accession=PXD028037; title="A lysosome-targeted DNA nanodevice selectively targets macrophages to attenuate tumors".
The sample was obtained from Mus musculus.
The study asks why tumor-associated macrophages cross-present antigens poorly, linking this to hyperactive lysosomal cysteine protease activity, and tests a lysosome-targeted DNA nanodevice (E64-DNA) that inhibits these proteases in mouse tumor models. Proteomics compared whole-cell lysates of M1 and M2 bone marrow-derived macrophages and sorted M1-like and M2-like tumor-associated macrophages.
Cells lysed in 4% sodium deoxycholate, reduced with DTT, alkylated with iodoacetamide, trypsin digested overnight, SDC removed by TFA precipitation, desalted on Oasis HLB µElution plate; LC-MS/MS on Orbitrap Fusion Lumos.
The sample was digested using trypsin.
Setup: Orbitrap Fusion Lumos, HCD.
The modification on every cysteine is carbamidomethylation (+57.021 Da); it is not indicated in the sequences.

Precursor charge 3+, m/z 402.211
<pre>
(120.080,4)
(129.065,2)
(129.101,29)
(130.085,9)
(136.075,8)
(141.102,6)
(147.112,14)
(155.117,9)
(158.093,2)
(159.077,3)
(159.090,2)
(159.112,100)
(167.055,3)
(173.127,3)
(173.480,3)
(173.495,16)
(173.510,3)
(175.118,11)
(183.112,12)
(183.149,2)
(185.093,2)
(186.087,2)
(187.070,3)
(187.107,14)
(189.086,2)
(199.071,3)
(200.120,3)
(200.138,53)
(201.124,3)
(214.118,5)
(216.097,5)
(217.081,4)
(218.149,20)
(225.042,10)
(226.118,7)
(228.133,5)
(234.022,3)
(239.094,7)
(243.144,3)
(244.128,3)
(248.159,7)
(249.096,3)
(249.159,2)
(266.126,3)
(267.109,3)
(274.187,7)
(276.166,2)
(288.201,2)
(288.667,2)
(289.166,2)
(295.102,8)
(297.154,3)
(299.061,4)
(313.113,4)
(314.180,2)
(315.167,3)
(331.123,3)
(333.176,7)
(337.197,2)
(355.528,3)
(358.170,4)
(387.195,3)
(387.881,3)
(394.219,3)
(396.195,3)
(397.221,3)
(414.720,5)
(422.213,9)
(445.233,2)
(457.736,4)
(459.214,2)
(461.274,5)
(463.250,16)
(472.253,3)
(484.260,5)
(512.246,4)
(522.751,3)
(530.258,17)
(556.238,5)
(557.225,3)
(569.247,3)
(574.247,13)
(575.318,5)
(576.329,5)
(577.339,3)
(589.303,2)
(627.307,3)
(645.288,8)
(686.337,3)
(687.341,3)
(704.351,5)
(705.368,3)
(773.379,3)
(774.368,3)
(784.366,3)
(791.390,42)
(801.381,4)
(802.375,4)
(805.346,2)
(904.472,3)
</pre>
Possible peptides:
* SVNISENKDAK, 99%
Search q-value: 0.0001
From protein: Trafficking protein particle complex 8 (Trappc8, A0A286YCX6)
Position in protein: 1137-1147
Species: Mus musculus
Neutral mass: 1203.611 Da
Ions assigned:
159.112 a2
200.138 y2-H2O
791.390 y7
129.101 y1-H2O
218.149 y2
187.107 b2
147.112 y1
130.085 y1-NH3
333.176 y3
704.351 y6
575.318 y5
461.274 y4
313.113 internal SEN-H2O
358.170 internal NKD
387.195 y7-H2O(2+)
774.368 y7-NH3
687.341 y6-NH3
686.337 y6-H2O
201.124 y2-NH3
396.195 y7(2+)
315.167 y3-H2O
773.379 y7-H2O
904.472 y8
331.123 internal SEN